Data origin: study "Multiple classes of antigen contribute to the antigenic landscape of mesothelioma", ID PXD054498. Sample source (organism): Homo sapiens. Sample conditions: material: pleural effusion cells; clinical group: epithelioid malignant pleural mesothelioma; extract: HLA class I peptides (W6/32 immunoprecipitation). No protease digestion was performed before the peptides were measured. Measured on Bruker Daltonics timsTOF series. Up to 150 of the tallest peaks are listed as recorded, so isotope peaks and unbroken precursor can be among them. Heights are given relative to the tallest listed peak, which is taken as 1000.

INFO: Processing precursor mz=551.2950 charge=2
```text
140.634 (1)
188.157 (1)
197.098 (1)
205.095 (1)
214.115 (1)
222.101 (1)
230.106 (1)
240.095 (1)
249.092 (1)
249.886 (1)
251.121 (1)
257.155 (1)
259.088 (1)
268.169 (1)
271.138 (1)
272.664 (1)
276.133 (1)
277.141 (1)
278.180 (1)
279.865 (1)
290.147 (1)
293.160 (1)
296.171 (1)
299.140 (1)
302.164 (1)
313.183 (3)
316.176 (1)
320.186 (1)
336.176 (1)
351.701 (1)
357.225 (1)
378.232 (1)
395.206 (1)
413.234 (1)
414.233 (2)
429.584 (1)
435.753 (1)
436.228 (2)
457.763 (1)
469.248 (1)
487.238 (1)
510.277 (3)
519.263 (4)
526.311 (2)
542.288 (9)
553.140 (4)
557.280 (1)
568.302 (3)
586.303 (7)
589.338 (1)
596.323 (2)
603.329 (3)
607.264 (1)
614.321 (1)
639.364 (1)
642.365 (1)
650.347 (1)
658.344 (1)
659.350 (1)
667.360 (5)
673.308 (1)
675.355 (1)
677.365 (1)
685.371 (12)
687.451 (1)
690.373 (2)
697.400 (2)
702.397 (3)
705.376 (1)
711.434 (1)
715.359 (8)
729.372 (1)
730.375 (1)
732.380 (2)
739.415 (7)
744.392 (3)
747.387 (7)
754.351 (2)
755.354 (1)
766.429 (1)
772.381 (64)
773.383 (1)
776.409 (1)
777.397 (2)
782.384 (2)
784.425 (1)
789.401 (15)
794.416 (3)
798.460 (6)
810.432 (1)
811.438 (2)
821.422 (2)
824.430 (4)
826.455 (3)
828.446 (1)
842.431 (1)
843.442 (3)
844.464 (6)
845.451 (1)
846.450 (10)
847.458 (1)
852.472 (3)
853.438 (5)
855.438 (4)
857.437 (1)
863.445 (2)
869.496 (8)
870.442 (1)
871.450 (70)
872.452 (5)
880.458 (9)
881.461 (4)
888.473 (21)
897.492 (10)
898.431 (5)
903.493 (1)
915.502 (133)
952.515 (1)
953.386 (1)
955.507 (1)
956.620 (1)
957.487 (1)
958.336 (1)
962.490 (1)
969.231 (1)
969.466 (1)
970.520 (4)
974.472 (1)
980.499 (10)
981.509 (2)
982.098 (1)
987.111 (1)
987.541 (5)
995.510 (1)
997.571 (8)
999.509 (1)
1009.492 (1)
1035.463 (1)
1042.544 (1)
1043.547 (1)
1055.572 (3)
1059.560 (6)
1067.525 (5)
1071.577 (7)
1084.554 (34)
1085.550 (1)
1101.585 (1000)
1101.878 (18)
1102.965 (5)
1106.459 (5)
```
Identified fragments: {"197.098": "b2-NH3", "205.095": "y1", "214.115": "b2", "276.133": "y2", "277.141": "y2+i", "296.171": "b3-NH3", "313.183": "b3", "395.206": "y7²⁺", "435.753": "y8-H2O²⁺", "436.228": "y8-NH3²⁺", "519.263": "y4", "542.288": "precursor-H2O²⁺", "658.344": "y5-NH3", "675.355": "y5", "711.434": "a7", "715.359": "y6-NH3", "732.380": "y6", "739.415": "b7", "772.381": "y7-NH3", "773.383": "y7-NH3+i", "789.401": "y7", "798.460": "a8", "826.455": "b8", "869.496": "a9", "870.442": "y8-H2O", "871.450": "y8-NH3", "872.452": "y8-NH3+i", "880.458": "b9-NH3", "881.461": "b9-NH3+i", "888.473": "y8", "897.492": "b9", "970.520": "y9-NH3", "987.541": "y9", "1101.585": "precursor"}
Candidates, best first: {"NVVGGRRSAW": "high"}
Mods: none
Matched intensity: 77%
Backbone bonds with an ion: 9 of 9
Source protein: 14-3-3 protein theta (YWHAQ, P27348)
Residues: 50-59
Species: Homo sapiens
Residues the ladder does not order: none